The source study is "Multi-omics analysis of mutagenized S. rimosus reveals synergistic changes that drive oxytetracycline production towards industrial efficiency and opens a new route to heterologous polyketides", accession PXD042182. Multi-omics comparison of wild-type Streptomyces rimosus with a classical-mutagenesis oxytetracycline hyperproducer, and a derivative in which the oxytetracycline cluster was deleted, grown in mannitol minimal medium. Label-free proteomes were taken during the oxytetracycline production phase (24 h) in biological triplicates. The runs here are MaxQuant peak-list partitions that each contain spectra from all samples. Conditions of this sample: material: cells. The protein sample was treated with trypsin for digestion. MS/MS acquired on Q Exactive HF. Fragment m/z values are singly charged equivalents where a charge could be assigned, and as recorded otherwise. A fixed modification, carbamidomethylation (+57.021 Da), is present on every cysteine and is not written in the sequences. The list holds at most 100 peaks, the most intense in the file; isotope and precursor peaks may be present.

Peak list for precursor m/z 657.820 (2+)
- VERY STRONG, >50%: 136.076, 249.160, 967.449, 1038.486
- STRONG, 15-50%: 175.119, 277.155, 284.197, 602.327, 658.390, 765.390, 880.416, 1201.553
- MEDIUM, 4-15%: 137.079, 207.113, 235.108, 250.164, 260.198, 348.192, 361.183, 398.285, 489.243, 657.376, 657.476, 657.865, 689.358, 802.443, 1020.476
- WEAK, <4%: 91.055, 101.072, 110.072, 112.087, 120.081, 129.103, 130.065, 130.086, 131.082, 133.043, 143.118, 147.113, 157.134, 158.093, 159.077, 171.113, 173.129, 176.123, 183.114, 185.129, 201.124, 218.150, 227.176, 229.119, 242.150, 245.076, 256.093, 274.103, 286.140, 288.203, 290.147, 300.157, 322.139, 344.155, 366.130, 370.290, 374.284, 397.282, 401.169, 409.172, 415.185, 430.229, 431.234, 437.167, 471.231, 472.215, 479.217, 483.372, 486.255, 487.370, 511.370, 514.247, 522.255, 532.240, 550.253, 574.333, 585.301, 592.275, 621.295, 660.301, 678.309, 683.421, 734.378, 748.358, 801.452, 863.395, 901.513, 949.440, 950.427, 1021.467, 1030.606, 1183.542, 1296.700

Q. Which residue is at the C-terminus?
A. Arginine (R).

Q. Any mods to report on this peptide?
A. Nope.

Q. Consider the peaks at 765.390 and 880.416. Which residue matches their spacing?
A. The observed gap, 115.026, agrees with the residue mass of aspartate (D), 115.027.

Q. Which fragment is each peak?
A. 1038.486 [y9+]; 249.160 [a2+]; 136.076 [imm(Y)]; 967.449 [y8+]; 277.155 [b2+]; 765.390 [y6+]; 175.119 [y1+]; 880.416 [y7+]; 1201.553 [y10+]; 602.327 [y5+]; 489.243 [y4+]; 250.164 [a2+ isotope]; 361.183 [y3+]; 207.113 [int. YA-CO]; 348.192 [b3+]; 235.108 [int. YA]; 137.079 [imm(Y) isotope]; 1020.476 [y9-H2O+]; 1021.467 [y9-NH3+]; 472.215 [y4-NH3+]; 437.167 [int. YASD]; 290.147 [y2+]; 366.130 [int. SDY]; 550.253 [b5+]; 274.103 [int. ASD]; 159.077 [int. AS]; 158.093 [y1-NH3+]; 112.087 [imm(R-NH3)]; 344.155 [y3-NH3+]; 256.093 [int. ASD-H2O]; 242.150 [int. LQ]; 101.072 [imm(Q)]; 522.255 [a5+]; 949.440 [y8-H2O+]; 322.139 [int. YAS]; 479.217 [int. SDYL]; 748.358 [y6-NH3+]; 471.231 [y4-H2O+]; 950.427 [y8-NH3+]; 532.240 [b5-H2O+]; 176.123 [y1+ isotope]; 1183.542 [y10-H2O+]; 585.301 [y5-NH3+]; 863.395 [y7-NH3+]; 131.082 [int. AS-CO]; 592.275 [y10-H2O++]

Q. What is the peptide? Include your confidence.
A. LYASDYLQADR (99%)

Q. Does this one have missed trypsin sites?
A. It has none.

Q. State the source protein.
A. Calcineurin-like phosphoesterase (SRIMR7_00745, A0ABY3YSV6), residues 225 to 235.